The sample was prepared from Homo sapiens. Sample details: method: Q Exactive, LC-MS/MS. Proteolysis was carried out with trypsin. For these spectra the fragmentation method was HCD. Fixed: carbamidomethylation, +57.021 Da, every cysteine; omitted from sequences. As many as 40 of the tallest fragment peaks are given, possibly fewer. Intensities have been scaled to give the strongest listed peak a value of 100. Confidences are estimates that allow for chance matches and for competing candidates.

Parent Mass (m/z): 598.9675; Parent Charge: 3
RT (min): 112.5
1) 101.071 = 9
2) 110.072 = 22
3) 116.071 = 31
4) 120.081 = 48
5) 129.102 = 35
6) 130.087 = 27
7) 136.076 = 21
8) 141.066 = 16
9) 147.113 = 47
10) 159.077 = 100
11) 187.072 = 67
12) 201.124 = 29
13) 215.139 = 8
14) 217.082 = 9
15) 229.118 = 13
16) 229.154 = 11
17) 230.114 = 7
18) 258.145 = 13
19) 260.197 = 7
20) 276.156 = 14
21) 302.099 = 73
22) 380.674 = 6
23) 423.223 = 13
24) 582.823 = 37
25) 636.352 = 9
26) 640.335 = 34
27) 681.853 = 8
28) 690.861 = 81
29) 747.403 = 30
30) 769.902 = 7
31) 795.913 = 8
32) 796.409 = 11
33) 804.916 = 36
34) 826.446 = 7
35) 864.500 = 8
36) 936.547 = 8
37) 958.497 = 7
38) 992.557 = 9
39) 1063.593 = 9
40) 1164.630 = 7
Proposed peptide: DADLTDTAQTRALFEK (prob. 99%)
Mods: none | Precursor error: +0.6 ppm | Cleavages seen: 11 of 15 | Observed mass: 1793.881 Da | Stretches of unproven order: D1-A2, T10-L13
Annotated peaks: 101.07 immonium Q, 120.08 immonium F, 129.10 y1-18, 130.09 y1-17, 147.11 y1, 159.08 a2, 187.07 b2, 201.12 internal-DL-28, 215.14 internal-LT, 217.08 internal-TD, 229.12 internal-DL, 230.11 internal-QT, 258.15 y2-18, 276.16 y2, 302.10 b3, 423.22 y3, 582.82 y10^2, 640.34 y11^2, 681.85 y12-18^2, 690.86 y12^2, 747.40 y13^2, 795.91 y14-18^2, 796.41 y14-17^2, 804.92 y14^2, 864.50 y7, 992.56 y8, 1063.59 y9, 1164.63 y10